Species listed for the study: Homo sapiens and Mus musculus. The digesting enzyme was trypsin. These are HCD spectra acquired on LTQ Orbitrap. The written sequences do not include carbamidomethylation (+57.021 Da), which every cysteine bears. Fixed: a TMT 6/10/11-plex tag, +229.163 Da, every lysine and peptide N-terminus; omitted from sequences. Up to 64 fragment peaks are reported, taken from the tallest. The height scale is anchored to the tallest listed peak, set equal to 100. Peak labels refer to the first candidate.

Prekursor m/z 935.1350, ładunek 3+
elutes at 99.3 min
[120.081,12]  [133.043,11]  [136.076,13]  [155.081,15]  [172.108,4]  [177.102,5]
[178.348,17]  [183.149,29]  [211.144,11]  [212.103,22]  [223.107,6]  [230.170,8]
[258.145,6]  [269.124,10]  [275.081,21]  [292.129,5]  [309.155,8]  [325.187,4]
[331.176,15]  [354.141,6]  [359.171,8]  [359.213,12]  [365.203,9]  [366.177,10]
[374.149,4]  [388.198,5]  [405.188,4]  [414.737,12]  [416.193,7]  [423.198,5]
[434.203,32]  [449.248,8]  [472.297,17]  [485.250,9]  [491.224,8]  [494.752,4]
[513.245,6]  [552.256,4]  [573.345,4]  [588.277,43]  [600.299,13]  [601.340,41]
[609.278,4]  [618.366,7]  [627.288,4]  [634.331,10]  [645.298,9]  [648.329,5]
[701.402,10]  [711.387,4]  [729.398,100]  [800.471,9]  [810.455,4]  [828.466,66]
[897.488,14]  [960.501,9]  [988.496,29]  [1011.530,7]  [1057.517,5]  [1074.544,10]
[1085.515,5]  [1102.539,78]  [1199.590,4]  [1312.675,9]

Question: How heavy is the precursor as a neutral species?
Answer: By the relation M = (m/z − 1.00728) × 3, M is 2802.383 Da.

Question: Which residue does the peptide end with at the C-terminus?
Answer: It is glycine (G).

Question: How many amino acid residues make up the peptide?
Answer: 26 residues.

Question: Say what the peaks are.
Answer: 223.11 (y2), 434.20 (y5), 491.22 (y6), 588.28 (y7), 645.30 (y8), 359.21 (b1), 472.30 (b2), 601.34 (b3), 729.40 (b4), 828.47 (b5), 988.50 (b6), 1102.54 (b7), 1199.59 (b8), 1312.68 (b9), 711.39 (b4-H2O), 810.46 (b5-H2O), 1085.52 (b7-NH3), 573.35 (a3), 701.40 (a4), 800.47 (a5), 960.50 (a6), 1074.54 (a7), 155.08 (int. GP), 183.15 (int. PI-CO), 211.14 (int. PI), 212.10 (int. NP), 258.15 (int. ISG), 269.12 (int. GGPG), 275.08 (int. CN), 292.13 (int. YQ), 309.16 (int. GPGP), 325.19 (int. NPI), 359.17 (int. PGGF), 366.18 (int. PGPGG), 374.15 (int. VCN), 513.25 (int. PGPGGF), 120.08 (imm(F)), 133.04 (imm(C(cam))), 136.08 (imm(Y)), 230.17 (intact tag)

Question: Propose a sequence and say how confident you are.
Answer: ELEQVCNPIISGLYQGAGGPGPGGFG
Match probability: 0.99

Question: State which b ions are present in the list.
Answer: b1, b2, b3, b4, b5, b6, b7, b8 and b9.